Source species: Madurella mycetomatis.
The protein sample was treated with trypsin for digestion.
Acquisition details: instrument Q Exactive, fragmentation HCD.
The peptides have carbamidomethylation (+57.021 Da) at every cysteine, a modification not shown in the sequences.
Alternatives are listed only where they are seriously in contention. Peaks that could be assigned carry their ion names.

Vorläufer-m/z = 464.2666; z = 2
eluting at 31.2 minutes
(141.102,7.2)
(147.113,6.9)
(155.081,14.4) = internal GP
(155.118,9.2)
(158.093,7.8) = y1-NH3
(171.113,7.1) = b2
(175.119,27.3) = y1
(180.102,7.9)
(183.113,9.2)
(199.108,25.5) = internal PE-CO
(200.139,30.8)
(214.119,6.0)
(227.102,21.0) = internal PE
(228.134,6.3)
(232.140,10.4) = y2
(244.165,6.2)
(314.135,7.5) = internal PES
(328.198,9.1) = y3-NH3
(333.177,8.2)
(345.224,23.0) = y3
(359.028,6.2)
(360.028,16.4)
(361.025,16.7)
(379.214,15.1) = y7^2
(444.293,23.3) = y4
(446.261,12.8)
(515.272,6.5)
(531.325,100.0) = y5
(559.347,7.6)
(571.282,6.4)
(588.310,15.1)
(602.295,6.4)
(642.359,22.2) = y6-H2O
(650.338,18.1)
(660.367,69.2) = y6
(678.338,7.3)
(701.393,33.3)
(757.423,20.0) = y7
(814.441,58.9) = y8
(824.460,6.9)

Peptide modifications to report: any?
None.

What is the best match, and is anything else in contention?
IGPESVIGR (prob. 99%)

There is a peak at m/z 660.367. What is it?
The m/z 660.367 peak is y6, meaning the last 6 residues (ESVIGR), charge 1+.